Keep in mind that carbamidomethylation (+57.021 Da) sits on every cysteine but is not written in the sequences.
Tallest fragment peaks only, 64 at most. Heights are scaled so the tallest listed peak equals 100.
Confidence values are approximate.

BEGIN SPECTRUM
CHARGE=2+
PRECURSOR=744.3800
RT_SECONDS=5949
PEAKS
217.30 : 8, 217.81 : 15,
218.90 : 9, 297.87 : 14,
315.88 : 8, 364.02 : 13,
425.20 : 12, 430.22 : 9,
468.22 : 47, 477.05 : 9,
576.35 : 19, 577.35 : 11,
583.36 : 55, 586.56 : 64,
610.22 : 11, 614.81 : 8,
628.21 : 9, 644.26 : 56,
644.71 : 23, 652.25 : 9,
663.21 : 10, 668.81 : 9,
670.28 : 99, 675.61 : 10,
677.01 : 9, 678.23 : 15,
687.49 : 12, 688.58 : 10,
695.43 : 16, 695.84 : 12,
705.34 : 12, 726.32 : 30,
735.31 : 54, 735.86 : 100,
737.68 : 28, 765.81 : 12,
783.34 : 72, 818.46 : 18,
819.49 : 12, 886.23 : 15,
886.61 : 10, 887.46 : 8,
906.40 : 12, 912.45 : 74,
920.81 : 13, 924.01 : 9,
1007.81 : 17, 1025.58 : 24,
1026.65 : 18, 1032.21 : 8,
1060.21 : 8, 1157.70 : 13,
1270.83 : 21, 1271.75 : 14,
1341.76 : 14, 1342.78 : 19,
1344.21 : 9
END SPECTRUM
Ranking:
1) VTDFLELSDHIAK: 99%
Molecular formula: C67H106N16O22 | Mass error: -14.3 ppm | Share of listed intensity explained: 51% | Backbone bonds with an ion: 9 of 12 | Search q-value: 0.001 | From protein: Conserved uncharacterized protein (TOL2_C21810, K0NNK0) | Position in protein: 118-130 | Taxon: Desulfobacula toluolica | Neutral mass: 1486.745 Da | Order not fixed by the main ion series: V1-T2, D3-F4, I11-A12
Identified fragments: 735.86 p-H2O++ | 670.28 y6 | 912.45 y8 | 783.34 y7 | 644.26 y11++ | 583.36 y5 | 468.22 y4 | 1025.58 y9 | 576.35 b5 | 1026.65 y9 isotope | 818.46 b7 | 1341.76 b12 | 1157.70 b10 | 705.34 b6 | 819.49 b7 isotope | 652.25 y6-H2O

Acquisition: Sample source (organism): Desulfobacula toluolica Tol2. Recorded for this sample: strain: Tol2; material: cells. The enzyme used for digestion was trypsin. Mass spectrometer: Bruker Daltonics amaZon series. Low-resolution MS/MS; allow 0.5 m/z on fragment masses.